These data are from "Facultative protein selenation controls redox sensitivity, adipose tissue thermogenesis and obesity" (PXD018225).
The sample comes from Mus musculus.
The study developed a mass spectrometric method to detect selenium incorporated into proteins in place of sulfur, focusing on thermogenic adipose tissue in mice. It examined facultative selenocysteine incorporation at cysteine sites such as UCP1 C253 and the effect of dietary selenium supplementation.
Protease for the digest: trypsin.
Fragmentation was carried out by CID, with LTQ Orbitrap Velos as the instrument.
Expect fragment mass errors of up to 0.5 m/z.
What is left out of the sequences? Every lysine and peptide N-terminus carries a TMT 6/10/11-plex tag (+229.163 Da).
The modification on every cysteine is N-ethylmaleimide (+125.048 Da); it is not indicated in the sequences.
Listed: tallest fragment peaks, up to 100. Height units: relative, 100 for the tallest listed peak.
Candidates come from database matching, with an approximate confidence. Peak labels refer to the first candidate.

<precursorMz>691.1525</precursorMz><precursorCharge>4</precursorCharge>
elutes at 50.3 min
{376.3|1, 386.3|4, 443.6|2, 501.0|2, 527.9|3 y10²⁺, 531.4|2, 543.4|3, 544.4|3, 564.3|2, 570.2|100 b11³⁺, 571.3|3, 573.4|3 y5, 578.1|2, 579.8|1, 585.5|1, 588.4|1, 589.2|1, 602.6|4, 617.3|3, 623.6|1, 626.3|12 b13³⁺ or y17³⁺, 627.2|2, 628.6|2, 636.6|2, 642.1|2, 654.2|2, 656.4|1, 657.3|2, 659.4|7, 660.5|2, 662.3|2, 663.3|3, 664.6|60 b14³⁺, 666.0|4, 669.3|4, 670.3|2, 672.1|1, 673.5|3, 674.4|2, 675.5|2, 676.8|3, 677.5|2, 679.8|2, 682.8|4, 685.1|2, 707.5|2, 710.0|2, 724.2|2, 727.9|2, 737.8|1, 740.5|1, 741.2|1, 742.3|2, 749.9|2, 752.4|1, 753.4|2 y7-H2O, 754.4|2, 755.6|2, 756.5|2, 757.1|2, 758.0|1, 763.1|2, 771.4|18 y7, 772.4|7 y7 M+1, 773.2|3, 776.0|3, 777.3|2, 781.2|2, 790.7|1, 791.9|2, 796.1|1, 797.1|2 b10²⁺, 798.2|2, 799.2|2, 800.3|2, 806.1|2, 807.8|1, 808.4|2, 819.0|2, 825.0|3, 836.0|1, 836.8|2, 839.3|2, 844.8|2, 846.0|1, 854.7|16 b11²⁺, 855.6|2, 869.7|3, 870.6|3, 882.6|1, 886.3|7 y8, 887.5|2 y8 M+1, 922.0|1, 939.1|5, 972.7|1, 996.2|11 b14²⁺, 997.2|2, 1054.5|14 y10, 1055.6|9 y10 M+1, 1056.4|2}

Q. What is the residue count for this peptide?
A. 21 residues long.

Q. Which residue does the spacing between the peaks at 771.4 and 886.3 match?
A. The gap amounts to 114.9; the matching residue is aspartate (D) at residue mass 115.0.

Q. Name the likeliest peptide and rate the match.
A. QLKGDRPIILDPADPTNNLGR (prob. 99%)

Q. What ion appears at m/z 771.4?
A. At m/z 771.4 the ion is y7, which denotes the last 7 residues (PTNNLGR), charge 1+.